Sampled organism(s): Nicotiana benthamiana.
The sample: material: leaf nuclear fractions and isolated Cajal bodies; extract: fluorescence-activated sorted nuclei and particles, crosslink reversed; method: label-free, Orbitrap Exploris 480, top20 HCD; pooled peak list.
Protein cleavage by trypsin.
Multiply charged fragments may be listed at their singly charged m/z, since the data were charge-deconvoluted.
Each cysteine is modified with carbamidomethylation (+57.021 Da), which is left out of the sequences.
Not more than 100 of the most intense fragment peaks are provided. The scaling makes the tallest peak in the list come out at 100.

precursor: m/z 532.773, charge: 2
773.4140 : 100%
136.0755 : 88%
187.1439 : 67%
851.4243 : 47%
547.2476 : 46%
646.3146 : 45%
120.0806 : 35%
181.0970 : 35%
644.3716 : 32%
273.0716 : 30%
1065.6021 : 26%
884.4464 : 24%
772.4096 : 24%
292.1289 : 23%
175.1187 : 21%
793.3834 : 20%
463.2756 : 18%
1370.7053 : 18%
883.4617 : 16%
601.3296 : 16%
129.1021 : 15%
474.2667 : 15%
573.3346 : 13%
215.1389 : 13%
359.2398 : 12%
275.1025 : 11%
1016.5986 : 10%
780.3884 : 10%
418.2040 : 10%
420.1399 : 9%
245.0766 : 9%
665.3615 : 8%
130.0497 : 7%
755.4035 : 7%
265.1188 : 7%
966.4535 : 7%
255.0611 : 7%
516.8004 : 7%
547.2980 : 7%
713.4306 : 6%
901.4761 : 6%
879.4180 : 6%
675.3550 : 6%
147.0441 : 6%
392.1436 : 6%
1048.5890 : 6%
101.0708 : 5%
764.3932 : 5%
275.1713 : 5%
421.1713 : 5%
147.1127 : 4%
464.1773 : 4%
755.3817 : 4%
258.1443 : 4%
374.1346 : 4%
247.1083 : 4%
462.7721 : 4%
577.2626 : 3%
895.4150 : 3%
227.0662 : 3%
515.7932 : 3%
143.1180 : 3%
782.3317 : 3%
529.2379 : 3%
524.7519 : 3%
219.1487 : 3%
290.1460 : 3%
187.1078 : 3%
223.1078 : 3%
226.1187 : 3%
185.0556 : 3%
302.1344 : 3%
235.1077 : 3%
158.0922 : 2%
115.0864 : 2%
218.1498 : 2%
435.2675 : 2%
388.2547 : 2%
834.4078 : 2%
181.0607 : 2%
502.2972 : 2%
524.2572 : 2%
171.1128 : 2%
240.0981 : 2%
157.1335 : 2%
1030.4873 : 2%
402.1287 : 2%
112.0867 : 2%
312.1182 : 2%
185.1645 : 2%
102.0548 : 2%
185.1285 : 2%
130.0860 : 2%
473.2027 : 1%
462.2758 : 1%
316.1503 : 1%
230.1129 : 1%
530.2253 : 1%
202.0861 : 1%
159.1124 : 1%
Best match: YQEAVDALR
Conf.: 0.99
PTMs: none
Chemical formula: C46H73N13O16
Monoisotopic mass: 1063.5298 Da
Share of listed intensity explained: 35%
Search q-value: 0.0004
Residues the ladder does not order: A7-L8
Fragment matches:
| m/z | ion |
|---|---|
| 101.07 | Imm-Q |
| 102.05 | Imm-E |
| 112.09 | Imm-R-NH3 |
| 136.08 | Imm-Y |
| 158.09 | y1-NH3 |
| 175.12 | y1 |
| 275.10 | b2-NH3 |
| 292.13 | b2 |
| 359.24 | y3 |
| 421.17 | b3 |
| 474.27 | y4 |
| 524.26 | prec-NH3^2+ |
| 573.33 | y5 |
| 644.37 | y6 |
| 755.40 | y7-H2O |
| 773.41 | y7 |
| 883.46 | y8-H2O |
| 884.45 | y8-NH3 |
| 901.48 | y8 |